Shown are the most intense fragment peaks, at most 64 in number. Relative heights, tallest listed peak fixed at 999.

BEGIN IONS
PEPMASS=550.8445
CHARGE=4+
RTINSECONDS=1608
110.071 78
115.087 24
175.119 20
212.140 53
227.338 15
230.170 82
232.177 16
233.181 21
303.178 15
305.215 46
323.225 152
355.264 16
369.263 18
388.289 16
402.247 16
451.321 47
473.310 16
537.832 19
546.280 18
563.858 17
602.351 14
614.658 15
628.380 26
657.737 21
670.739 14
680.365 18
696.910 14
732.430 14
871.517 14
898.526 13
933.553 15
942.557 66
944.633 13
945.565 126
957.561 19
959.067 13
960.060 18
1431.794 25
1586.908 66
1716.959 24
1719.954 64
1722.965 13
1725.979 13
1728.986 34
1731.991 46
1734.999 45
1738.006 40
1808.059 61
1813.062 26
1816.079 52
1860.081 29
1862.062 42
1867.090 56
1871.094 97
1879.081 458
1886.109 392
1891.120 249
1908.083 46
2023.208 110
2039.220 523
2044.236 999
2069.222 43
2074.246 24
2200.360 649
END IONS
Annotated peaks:
451.32: y1
563.86: y4^2
628.38: y5^2
696.91: y6^2
732.43: y7^2
369.26: b1^2
473.31: b3^2
537.83: b4^2
602.35: b5^2
2200.36: prec
110.07: immonium H
305.22: whole tag
Possible sequences:
#1 [TMTpro]-K[TMTpro]AHEENK[TMTpro]K[TMTpro] 90%
Formula: C73[13C]28H170N18[15N]8O26
Monoisotopic mass: 2199.3482 Da
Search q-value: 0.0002
Residues whose order the peaks leave open: N6-K7

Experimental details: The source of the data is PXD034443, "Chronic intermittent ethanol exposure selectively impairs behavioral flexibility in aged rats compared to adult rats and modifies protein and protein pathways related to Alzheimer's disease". Species: Rattus norvegicus. Conditions of this sample: material: hippocampus; time: young adult (8 weeks old at start); tmt mix: ethanol gavage and water gavage rats; fraction: 12. Proteolysis was carried out with trypsin. The mass spectrometer used for acquisition was Q Exactive HF.